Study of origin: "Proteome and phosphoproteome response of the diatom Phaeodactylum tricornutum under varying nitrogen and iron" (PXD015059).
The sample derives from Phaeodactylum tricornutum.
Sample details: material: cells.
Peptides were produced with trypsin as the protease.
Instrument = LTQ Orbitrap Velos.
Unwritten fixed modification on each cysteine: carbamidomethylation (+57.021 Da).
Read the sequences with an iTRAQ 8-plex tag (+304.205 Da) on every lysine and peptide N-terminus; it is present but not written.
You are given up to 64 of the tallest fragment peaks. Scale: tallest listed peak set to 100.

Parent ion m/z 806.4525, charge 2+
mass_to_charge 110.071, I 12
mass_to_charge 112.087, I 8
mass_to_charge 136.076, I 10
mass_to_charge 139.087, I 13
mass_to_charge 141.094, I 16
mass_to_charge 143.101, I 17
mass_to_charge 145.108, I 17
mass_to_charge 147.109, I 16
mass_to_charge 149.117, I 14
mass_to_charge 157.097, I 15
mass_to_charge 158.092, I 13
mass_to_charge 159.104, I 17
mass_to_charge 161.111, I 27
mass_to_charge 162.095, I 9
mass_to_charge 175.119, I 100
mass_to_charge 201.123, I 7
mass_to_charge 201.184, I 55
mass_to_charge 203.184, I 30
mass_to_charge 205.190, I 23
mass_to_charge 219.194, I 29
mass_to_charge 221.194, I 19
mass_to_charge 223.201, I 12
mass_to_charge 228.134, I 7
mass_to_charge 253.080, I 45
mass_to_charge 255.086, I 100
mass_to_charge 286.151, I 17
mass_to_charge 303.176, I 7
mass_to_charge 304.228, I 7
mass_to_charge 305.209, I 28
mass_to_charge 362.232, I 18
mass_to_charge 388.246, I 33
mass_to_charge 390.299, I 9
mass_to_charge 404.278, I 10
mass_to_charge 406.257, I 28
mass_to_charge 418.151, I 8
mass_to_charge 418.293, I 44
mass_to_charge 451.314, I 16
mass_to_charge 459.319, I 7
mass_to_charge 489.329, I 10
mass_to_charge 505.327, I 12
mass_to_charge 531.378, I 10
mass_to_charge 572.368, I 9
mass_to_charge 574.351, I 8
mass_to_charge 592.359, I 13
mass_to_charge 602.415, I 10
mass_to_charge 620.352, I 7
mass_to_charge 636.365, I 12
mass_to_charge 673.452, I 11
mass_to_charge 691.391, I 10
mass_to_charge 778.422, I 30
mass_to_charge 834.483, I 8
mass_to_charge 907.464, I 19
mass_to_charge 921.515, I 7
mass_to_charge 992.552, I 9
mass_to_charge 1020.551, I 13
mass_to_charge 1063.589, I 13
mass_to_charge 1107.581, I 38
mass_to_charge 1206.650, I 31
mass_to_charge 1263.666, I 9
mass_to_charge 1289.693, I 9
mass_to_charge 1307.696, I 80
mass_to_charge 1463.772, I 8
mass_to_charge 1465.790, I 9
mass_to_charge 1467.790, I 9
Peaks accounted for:
175.12: y1 +R
303.18: y2 +Q
620.35: y5 +AFV
691.39: y6 +A
778.42: y7 +S
907.46: y8 +E
1020.55: y9 +L
1107.58: y10 +S
1206.65: y11 +V
406.26: b1 +T
505.33: b2 +V
592.36: b3 +S
834.48: b5 +LE
921.52: b6 +S
992.55: b7 +A
1063.59: b8 +A
158.09: y1-NH3
286.15: y2-NH3
574.35: b3-H2O
112.09: imm. R-NH3
Best candidate: TVSLESAAFVQR (0.99)
Modifications: only the fixed ones; Intensity explained: 31%; From protein: Carnitine o-acetyltransferase (CAT2, B7G5X2); Organism: Phaeodactylum tricornutum; Observed mass: 1610.890 Da